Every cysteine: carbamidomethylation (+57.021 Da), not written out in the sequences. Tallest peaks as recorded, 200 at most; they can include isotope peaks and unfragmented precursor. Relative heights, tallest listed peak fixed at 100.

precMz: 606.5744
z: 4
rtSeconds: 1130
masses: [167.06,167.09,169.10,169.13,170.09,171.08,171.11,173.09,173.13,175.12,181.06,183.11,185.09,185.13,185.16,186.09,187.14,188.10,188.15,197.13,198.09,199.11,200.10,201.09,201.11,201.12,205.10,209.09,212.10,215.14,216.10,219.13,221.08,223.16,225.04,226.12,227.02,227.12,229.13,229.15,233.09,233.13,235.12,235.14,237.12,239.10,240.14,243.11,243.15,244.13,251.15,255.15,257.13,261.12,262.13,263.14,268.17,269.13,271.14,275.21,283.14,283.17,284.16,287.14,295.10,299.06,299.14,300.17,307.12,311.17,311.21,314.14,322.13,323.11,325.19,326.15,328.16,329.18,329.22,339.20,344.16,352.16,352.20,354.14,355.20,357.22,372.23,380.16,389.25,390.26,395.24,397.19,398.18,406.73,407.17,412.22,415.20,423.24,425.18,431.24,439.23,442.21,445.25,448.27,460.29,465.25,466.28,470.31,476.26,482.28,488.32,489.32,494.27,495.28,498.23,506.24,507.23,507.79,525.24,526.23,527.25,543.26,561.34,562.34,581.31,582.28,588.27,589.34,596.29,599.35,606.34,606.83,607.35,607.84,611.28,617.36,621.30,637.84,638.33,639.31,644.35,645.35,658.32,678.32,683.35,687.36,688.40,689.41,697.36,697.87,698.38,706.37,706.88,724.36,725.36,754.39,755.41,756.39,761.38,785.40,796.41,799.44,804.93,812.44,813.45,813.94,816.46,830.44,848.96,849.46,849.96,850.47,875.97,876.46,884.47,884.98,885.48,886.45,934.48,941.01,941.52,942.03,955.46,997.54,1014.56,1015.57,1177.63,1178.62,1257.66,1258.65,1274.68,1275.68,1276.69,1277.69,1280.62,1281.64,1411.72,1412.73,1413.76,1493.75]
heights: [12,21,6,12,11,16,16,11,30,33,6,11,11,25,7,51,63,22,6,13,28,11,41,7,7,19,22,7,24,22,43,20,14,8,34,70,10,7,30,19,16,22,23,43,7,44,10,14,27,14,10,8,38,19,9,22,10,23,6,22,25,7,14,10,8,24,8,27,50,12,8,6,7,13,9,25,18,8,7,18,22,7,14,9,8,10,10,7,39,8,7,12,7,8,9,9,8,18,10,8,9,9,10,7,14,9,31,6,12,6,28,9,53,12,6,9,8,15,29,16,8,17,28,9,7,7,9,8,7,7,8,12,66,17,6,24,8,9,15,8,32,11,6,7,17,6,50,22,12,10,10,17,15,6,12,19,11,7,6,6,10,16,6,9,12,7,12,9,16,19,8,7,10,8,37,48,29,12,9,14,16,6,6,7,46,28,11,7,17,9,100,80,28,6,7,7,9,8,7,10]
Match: AGAGANTIAATIHPYPTQAEVNKK, confident
Modifications: none
Calculated monoisotopic mass: 2422.2605 Da
Precursor mass error: +3.3 ppm
Explained intensity: 44%
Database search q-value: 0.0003
Protein: Putative Mercuric reductase (NITMOv2_1011, A0A0K2G917)
Residues: 467-490
Species: Nitrospira moscoviensis
Fragment annotation: 186.09 = internal-GAG, 200.10 = b3, 201.11 = b3 iso1, 226.12 = internal-AAT-H2O, 227.12 = internal-AAT-H2O iso1, 229.13 = a4, 243.11 = internal-GAN, 244.13 = internal-AAT, 257.13 = b4, 269.13 = internal-ANT-H2O, 275.21 = y2, 287.14 = internal-ANT, 300.17 = a5, 311.17 = internal-NTI-H2O, 328.16 = b5, 329.18 = internal-NTI, 344.16 = internal-GANT, 352.20 = internal-TIH, 357.22 = internal-TIAA, 372.23 = y3-NH3, 389.25 = y3, 390.26 = y3 iso1, 398.18 = internal-HPY, 423.24 = internal-ATIH, 425.18 = b6-NH3, 442.21 = b6, 470.31 = y4-H2O, 488.32 = y4, 489.32 = y4 iso1, 507.79 = y9^2, 525.24 = b7-H2O, 526.23 = b7-NH3, 527.25 = internal-PTQAE, 543.26 = b7, 599.35 = y5-H2O, 617.36 = y5, 637.84 = y11^2, 638.33 = b8-H2O, 639.31 = b8-NH3, 658.32 = internal-PYPTQA, 688.40 = y6, 689.41 = y6 iso1, 697.36 = y12-H2O^2, 706.37 = y12^2, 706.88 = y12^2 iso1, 799.44 = y7-NH3, 804.93 = y14-NH3^2, 813.45 = y14^2, 813.94 = y14^2 iso1, 816.46 = y7, 848.96 = y15^2, 849.46 = y15^2 iso1, 849.96 = y15^2 iso2, 850.47 = y15^2 iso3, 875.97 = y16-NH3^2, 876.46 = y16-NH3^2 iso1, 884.47 = y16^2, 884.98 = y16^2 iso1, 885.48 = y16^2 iso2, 941.01 = y17^2, 941.52 = y17^2 iso1, 942.03 = y17^2 iso2, 997.54 = y9-NH3, 1014.56 = y9, 1015.57 = y9 iso1, 1177.63 = y10, 1257.66 = y11-NH3, 1258.65 = y11-NH3 iso1, 1274.68 = y11, 1275.68 = y11 iso1, 1276.69 = y11 iso2, 1277.69 = y11 iso3, 1411.72 = y12, 1412.73 = y12 iso1

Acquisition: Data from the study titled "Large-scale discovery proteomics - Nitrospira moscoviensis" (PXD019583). Sample organism: Nitrospira moscoviensis. Experimental condition: strain: M-1; genome: NZ_CP011801.1; material: cells; medium: NOB mineral salts medium with nitrite; setting: membrane bioreactor, steady state; extract: membrane protein fraction (DDM solubilised). Cleavage enzyme: trypsin. The measurements were made on Q Exactive.